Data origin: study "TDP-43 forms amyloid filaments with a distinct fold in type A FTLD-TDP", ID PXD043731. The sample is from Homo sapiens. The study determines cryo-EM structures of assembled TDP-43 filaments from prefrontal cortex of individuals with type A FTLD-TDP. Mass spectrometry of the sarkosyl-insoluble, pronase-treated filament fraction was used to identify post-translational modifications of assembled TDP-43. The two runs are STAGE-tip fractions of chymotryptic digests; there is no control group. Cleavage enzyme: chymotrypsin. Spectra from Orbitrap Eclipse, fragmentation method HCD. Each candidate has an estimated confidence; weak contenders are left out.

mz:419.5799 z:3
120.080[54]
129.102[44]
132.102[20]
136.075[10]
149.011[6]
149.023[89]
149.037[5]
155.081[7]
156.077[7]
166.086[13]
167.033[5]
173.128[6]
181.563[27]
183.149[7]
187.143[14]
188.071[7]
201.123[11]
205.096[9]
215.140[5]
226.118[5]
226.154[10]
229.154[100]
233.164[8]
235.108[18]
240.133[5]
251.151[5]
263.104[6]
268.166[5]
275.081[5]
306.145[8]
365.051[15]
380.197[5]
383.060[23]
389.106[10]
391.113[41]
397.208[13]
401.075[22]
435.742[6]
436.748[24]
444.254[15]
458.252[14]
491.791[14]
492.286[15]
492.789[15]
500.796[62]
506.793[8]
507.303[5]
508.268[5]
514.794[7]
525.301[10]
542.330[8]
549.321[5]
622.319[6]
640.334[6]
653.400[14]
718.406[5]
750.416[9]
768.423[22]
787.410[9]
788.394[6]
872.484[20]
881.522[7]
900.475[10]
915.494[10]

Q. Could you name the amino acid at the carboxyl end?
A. Leucine or isoleucine (L/I).

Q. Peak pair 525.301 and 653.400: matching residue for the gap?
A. The gap equals 128.099 and corresponds to lysine (K), which has a residue mass of 128.095.

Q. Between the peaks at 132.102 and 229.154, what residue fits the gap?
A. The match is proline (P): gap 97.052, residue mass 97.053.

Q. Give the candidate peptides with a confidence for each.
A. KPGLEKDFLPL (confidence 99%)

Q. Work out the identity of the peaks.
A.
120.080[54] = imm. F
129.102[44] = ?
132.102[20] = y1
136.075[10] = ?
149.011[6] = ?
149.023[89] = ?
149.037[5] = ?
155.081[7] = ?
156.077[7] = ?
166.086[13] = ?
167.033[5] = ?
173.128[6] = ?
181.563[27] = ?
183.149[7] = ?
187.143[14] = ?
188.071[7] = ?
201.123[11] = ?
205.096[9] = ?
215.140[5] = ?
226.118[5] = ?
226.154[10] = b2
229.154[100] = y2
233.164[8] = ?
235.108[18] = ?
240.133[5] = ?
251.151[5] = ?
263.104[6] = ?
268.166[5] = internal-PGL
275.081[5] = ?
306.145[8] = ?
365.051[15] = ?
380.197[5] = ?
383.060[23] = ?
389.106[10] = ?
391.113[41] = ?
397.208[13] = internal-PGLE
401.075[22] = ?
435.742[6] = ?
436.748[24] = ?
444.254[15] = ?
458.252[14] = b8++
491.791[14] = ?
492.286[15] = ?
492.789[15] = ?
500.796[62] = ?
506.793[8] = ?
507.303[5] = ?
508.268[5] = ?
514.794[7] = b9++
525.301[10] = b5
542.330[8] = ?
549.321[5] = ?
622.319[6] = ?
640.334[6] = internal-PGLEKD
653.400[14] = b6
718.406[5] = ?
750.416[9] = b7-H2O
768.423[22] = b7
787.410[9] = ?
788.394[6] = ?
872.484[20] = ?
881.522[7] = ?
900.475[10] = ?
915.494[10] = b8

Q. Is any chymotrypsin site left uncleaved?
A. The count is 2, after L4 and F8.